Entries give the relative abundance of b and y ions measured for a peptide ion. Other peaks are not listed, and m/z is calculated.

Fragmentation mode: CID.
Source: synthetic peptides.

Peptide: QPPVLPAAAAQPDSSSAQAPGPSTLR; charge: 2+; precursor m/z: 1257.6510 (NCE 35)
535.324=2% b5
573.336=2% y5
630.357=3% y6
727.410=66% y7
774.451=2% b8
798.447=24% y8
799.892=8% y16^2
845.488=2% b9
916.525=4% b10
926.505=6% y9
990.493=30% y21^2
997.543=7% y10
1044.584=11% b11
1047.035=18% y22^2
1084.575=7% y11
1145.095=13% y24^2
1171.607=4% y12
1193.622=9% y25^2
1258.639=4% y13
1373.666=2% y14
1470.718=100% y15
1598.777=14% y16
1669.814=18% y17
1716.855=3% b18
1740.851=12% y18
1787.892=6% b19
1811.888=6% y19
1882.925=1% y20
1979.978=32% y21

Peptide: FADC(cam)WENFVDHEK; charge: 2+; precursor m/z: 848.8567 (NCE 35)
276.155=10% y2
334.140=9% b3
387.693=1% y6^2
413.214=34% y3
444.714=2% y7^2
494.170=12% b4
528.241=46% y4
602.275=7% y9^2
627.310=36% y5
680.250=11% b5
682.290=90% y10^2
711.283=2% b11^2
739.804=100% y11^2
774.378=46% y6
775.804=42% b12^2
809.292=17% b6
888.421=90% y7
923.335=9% b7
1017.464=78% y8
1070.404=11% b8
1169.472=21% b9
1203.543=65% y9
1284.499=15% b10
1363.574=16% y10
1421.558=17% b11
1478.600=16% y11
1549.638=4% y12
1550.600=15% b12

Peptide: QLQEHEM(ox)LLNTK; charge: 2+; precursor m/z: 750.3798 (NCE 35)
242.150=33% b2
248.160=6% y2
362.203=32% y3
368.207=3% y6^2
370.208=15% b3
383.180=1% b6^2
432.728=7% y7^2
456.698=8% b7^2
475.287=1% y4
499.251=27% b4
501.258=10% y8^2
565.779=12% y9^2
588.372=3% y5
626.803=18% b10^2
629.808=3% y10^2
636.310=28% b5
677.327=29% b11^2
686.350=84% y11^2
735.407=12% y6
765.353=3% b6
864.450=2% y7
912.388=4% b7
1001.508=100% y8
1025.472=1% b8
1130.551=10% y9
1138.556=10% b9
1252.599=4% b10
1258.610=1% y10
1353.647=24% b11
1371.694=2% y11

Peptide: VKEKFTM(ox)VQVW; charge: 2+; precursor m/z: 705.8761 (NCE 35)
205.097=1% y1
228.171=3% b2
304.166=9% y2
357.213=4% b3
432.224=3% y3
440.733=1% b7^2
485.308=5% b4
490.268=2% b8^2
531.293=3% y4
554.297=20% b9^2
592.294=2% y9^2
603.831=100% b10^2
632.377=25% b5
656.342=9% y10^2
678.328=9% y5
733.424=4% b6
779.376=2% y6
880.460=9% b7
926.444=2% y7
979.528=19% b8
1054.539=4% y8
1107.587=23% b9
1183.582=6% y9
1206.655=5% b10

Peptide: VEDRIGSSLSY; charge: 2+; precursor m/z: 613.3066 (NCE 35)
182.081=12% y1
229.118=6% b2
269.113=56% y2
344.145=3% b3
382.197=5% y3
422.712=2% b8^2
441.738=1% y8^2
469.229=6% y4
479.254=10% b9^2
499.251=10% y9^2
500.246=33% b4
522.770=82% b10^2
556.261=7% y5
563.772=3% y10^2
670.352=15% b6
726.367=8% y7
757.384=20% b7
844.416=17% b8
882.468=4% y8
957.500=100% b9
997.495=20% y9
1044.532=31% b10

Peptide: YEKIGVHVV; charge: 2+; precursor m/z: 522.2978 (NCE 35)
217.155=7% y2
227.145=1% y4^2
293.113=25% b2
354.214=15% y3
376.245=17% y7^2
414.224=38% b7^2
421.208=10% b3
440.766=6% y8^2
453.282=5% y4
463.758=100% b8^2
510.303=28% y5
534.292=16% b4
591.314=3% b5
623.388=28% y6
690.382=16% b6
751.482=44% y7
827.441=27% b7
880.525=3% y8
926.509=3% b8

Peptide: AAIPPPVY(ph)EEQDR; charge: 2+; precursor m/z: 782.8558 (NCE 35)
655.277=100% y10^2
711.819=4% y11^2
1212.493=2% y9
1309.546=3% y10

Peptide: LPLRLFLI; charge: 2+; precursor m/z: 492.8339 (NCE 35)
211.144=4% b2
245.186=23% y2
324.228=1% b3
370.745=30% b6^2
392.254=7% y3
427.287=86% b7^2
436.292=100% y7^2
480.329=9% b4
505.338=1% y4
593.413=16% b5
661.440=5% y5
740.482=63% b6
774.524=19% y6
853.566=60% b7
871.576=13% y7

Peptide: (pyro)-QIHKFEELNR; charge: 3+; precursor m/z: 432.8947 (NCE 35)
175.119=8% y1
201.627=1% y3^2
225.123=2% b2
245.642=1% b4^2
266.148=5% y4^2
289.162=23% y2
319.176=7% b5^2
362.182=48% b3
383.698=21% b6^2
402.246=60% y3
404.203=8% y6^2
448.219=8% b7^2
468.251=100% y7^2
490.277=17% b4
504.761=9% b8^2
531.289=74% y4
536.780=38% y8^2
561.783=2% b9^2
637.346=5% b5
660.331=15% y5
766.388=2% b6
807.400=16% y6
895.431=2% b7